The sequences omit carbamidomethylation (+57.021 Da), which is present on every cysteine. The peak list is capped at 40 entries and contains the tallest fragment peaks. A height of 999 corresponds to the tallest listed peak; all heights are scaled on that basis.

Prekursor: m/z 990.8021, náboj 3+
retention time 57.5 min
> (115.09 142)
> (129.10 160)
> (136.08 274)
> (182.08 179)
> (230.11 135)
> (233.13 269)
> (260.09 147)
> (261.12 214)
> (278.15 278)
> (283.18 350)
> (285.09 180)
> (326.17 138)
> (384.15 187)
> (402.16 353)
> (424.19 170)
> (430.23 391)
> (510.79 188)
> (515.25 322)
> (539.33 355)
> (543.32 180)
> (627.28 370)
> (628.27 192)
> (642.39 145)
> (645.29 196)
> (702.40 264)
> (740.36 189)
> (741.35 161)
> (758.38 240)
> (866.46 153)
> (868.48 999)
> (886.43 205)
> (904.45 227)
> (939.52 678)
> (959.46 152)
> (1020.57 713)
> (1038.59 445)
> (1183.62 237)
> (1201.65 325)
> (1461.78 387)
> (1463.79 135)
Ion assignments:
ion	m/z
y8	868.48
y10-H2O	1020.57
y9	939.52
y10	1038.59
y4	430.23
y13	1461.78
b6-H2O	627.28
y11	1201.65
Imm-Y	136.08
internal PY-CO	233.13
b7	758.38
internal PY	261.12
b8	886.43
b6	645.29
b6-NH3	628.27
b7-H2O	740.36
y10-H2O²⁺	510.79
y5	543.32
internal PYY	424.19
b7-NH3	741.35
y1-H2O	129.10
y6	642.39
internal PEV	326.17
internal TQ	230.11
Candidate peptides:
1. ETTQNALQTPCYTPYYVAPEVLGPEK selected as M+1 - 85%
2. ETTQNALQ(deam)TPCYTPYYVAPEVLGPEK - 5%
The extra dalton could be deamidation or an isotope peak.
PTMs: only the fixed ones | Explained intensity: 67% | Bonds covered: 11 of 25 | Measured neutral mass: 2969.384 Da (M+1 peak)

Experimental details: The sample was taken from Homo sapiens. Enzyme used for proteolysis: trypsin. Fragment ions were generated by HCD.